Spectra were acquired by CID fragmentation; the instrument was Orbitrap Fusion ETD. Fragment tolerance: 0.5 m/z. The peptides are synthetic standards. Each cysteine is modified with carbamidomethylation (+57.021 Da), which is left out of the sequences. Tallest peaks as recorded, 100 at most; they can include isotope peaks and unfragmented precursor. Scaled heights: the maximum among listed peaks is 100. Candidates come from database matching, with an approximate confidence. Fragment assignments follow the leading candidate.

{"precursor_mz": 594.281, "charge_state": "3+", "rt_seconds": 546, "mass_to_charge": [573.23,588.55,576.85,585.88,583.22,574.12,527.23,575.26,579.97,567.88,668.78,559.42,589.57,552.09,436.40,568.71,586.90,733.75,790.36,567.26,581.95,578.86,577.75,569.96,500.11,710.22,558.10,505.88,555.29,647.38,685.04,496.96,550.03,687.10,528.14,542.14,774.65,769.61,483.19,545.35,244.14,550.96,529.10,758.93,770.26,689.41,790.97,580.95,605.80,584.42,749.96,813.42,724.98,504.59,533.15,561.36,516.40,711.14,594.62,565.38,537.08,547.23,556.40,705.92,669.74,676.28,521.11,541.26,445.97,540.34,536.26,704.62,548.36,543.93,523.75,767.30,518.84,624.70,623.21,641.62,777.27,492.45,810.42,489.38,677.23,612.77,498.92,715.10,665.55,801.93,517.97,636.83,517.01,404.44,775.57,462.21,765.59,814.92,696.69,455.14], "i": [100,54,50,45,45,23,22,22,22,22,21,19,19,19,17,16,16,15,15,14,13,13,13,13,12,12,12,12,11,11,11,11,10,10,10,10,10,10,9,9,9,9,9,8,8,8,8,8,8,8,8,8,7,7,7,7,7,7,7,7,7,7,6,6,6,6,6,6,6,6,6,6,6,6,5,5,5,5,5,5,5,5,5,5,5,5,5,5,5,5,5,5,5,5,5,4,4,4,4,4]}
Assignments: y_2 +PK (244.14), y_4 +QQ (500.11), y_5 +M(+15.99) (647.38), y_7²⁺ +SH (436.40), y_11²⁺ (668.78), b_5 (573.23), b_6 +H (710.22), b_10²⁺ (567.88), b_13²⁺ +M(+15.99)QQ (769.61), b_5-H2O (555.29), parent-H2O³⁺ (588.55), b_5+i (574.12), b_6+i (711.14)
Peptide call: SDLEKHAESHM(+15.99)QQPK
Match probability: 0.99
Alternative assignments: n/a
Modifications: oxidation on M11
Elemental formula: C73H117N23O27S
Calculated monoisotopic mass: 1779.8210 Da
Matched intensity: 26%
Bond coverage: 7 of 14
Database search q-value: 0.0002
Observed mass: 1779.821 Da